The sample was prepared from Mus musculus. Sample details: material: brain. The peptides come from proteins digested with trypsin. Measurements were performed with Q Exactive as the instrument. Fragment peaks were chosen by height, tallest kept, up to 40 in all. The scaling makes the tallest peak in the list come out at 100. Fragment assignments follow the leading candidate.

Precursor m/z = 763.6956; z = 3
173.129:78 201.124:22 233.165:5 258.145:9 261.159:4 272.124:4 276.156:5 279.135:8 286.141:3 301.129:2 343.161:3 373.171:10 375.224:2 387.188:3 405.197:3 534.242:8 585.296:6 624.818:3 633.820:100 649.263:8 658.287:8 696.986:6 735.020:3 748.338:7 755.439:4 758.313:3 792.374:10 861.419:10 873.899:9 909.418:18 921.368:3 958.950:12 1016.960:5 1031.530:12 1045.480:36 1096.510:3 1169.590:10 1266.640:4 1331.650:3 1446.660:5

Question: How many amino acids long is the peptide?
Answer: Peptide length = 20 residues.

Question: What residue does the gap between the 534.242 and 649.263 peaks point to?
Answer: Observed 115.021, residue mass 115.027, matched to aspartate (D).

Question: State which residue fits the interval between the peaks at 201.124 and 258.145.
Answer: The spacing comes out at 57.021. That corresponds to glycine (G), residue mass 57.021.

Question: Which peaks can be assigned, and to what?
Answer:
276.156  y2
405.197  y3
534.242  y4
649.263  y5
748.338  y6
861.419  y7
1031.530  y9
1331.650  y11
1446.660  y12
792.374  y13^2
873.899  y14^2
909.418  y15^2
958.950  y16^2
696.986  y18^3
201.124  b2
258.145  b3
373.171  b4
658.287  b12^2
387.188  y3-18
173.129  a2
272.124  int GDV
286.141  int LGD
301.129  int YH
343.161  int GDVA

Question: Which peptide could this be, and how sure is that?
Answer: SLGDVAYHDYHGILVDEEEK - firm, 99%